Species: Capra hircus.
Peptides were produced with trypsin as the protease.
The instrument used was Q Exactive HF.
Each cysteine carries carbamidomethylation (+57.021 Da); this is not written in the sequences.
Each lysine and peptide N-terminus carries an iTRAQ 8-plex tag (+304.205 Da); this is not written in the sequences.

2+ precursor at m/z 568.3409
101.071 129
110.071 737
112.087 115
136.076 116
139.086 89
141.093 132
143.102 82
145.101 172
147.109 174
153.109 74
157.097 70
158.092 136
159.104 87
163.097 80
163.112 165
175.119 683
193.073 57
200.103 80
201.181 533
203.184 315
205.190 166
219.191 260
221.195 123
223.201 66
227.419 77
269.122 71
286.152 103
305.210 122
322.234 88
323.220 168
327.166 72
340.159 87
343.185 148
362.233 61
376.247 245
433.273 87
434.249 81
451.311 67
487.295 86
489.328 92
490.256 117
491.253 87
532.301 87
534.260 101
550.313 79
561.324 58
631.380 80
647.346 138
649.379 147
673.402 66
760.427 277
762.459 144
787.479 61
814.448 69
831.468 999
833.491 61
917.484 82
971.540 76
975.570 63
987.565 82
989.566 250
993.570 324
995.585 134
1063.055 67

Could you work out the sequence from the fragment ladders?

Precursor record: m/z 568.3409 | charge 2+ | neutral mass 1134.667 Da.

From the C-terminus, the y series, with water plus one proton (19.018) as its origin:
y1 175.119: +156.101 = R
y? 487.295: +312.176 = a gap of unknown composition
y? 673.402: +186.107 = a gap consistent with S + V
y? 760.427: +87.025 = S
What is left from the last y ion to MH+: 375.25 = A with the terminal +304.21

From a start of one proton (1.007), the b ions read from the N-terminal end:
b1 376.247: +375.240 = A with the terminal +304.21
b3 550.313: +174.066 = maybe S + S
b4 649.379: +99.066 = V
b5 762.459: +113.080 = L/I
b6 833.491: +71.032 = A
The last b ion falls 284.17 short of MH+ minus water, which corresponds to a gap consistent with Q + R

b 550.313 plus y 673.402 differs from the neutral mass plus two protons by 87.03 = S
b 833.491 plus y 175.119 differs from the neutral mass plus two protons by 128.07 = Q

For the matched peptide, ASSVLAQR, the calculated mass is 1134.666 Da. The ladders do not distinguish L from I.

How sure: 99%
Fragment matches:
  101.071 Q immonium
  112.087 R-NH3 immonium
  158.092 y1-NH3
  175.119 y1
  286.152 y2-NH3
  305.210 whole tag
  376.247 b1
  487.295 y4
  532.301 b3-H2O
  550.313 b3
  631.380 b4-H2O
  649.379 b4
  673.402 y6
  760.427 y7
  762.459 b5
  833.491 b6